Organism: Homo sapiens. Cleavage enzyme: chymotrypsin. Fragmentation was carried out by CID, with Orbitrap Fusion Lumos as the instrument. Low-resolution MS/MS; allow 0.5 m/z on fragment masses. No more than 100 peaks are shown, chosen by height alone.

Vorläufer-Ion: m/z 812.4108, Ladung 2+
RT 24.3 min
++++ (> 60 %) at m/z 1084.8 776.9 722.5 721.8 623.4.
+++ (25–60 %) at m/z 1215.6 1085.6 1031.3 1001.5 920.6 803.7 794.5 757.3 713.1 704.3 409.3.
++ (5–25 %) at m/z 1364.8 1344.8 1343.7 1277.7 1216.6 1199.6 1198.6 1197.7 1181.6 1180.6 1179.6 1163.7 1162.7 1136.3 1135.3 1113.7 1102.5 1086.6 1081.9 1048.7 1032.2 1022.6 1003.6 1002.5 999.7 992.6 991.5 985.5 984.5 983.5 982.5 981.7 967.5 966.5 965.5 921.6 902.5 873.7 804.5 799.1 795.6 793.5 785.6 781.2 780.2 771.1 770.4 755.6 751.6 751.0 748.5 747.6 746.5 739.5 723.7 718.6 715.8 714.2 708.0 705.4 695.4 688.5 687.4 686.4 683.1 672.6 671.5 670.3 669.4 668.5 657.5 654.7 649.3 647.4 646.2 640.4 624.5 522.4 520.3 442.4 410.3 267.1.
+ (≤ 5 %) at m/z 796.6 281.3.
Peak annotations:
* 721.8 = b14++
* 722.5 = y6
* 623.4 = y5
* 920.6 = y8
* 704.3 = b7
* 1215.6 = b12
* 1001.5 = b10
* 409.3 = y3
* 803.7 = parent-H2O++
* 624.5 = y5 isotope
* 984.5 = b10-NH3
* 718.6 = y13++
* 1197.7 = b12-H2O
* 1216.6 = b12 isotope
* 921.6 = y8 isotope
* 983.5 = b10-H2O
* 1002.5 = b10 isotope
* 683.1 = y12++
* 522.4 = y4
* 1102.5 = b11
* 1162.7 = y10
* 1343.7 = b13
* 902.5 = b9
* 985.5 = b10-NH3 isotope
* 686.4 = b7-H2O
* 410.3 = y3 isotope
* 705.4 = b7 isotope
* 1344.8 = b13 isotope
* 1048.7 = y9
* 1163.7 = y10 isotope
* 1277.7 = y11
* 1364.8 = y12
* 281.3 = y2
Suggested sequence: STASDNQPTVTIKVY 99%
Explained intensity: 47% | Protein: Endoplasmic reticulum chaperone BiP (HSPA5, P11021) | Location: 452-466 | Organism: Homo sapiens | Neutral mass: 1622.807 Da | Order not fixed by the main ion series: S1-T2, P8-T9